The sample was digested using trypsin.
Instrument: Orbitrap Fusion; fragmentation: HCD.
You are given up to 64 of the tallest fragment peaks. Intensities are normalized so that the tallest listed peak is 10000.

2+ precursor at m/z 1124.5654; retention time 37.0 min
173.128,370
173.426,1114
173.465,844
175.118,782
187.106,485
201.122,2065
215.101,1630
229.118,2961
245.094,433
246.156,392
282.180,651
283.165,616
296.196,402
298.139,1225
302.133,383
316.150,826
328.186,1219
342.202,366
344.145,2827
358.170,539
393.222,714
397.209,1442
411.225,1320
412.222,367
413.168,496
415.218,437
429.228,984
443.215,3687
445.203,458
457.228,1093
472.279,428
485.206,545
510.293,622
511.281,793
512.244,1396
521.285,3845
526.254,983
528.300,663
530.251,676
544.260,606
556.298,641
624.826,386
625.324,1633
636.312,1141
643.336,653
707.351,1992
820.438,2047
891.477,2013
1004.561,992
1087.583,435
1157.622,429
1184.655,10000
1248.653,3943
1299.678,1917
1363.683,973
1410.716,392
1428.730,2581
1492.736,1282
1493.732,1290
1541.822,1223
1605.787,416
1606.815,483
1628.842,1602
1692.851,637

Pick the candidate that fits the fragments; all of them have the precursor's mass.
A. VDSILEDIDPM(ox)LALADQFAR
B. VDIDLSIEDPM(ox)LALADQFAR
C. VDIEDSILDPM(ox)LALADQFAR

Option B, VDIDLSIEDPM(ox)LALADQFAR.

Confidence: 99%
Peak identities: y1 175.118, y2 246.156, y3 393.222, y4 521.285, y5 636.312, y6 707.351, y7 820.438, y8 891.477, y9 1004.561, y11 1248.653, y11(2+) 624.826, y12 1363.683, y13 1492.736, y14 1605.787, y15 1692.851, b2 215.101, b3 328.186, b4 443.215, b5 556.298, b6 643.336, y11-64 1184.655, y12-64 1299.678, y15-64 1628.842, b6-18 625.324, a2 187.106, a4 415.218, int DLS-18 298.139, int DLS 316.150, int IDL 342.202, int DID 344.145, int DIDL 457.228, y13 13C 1493.732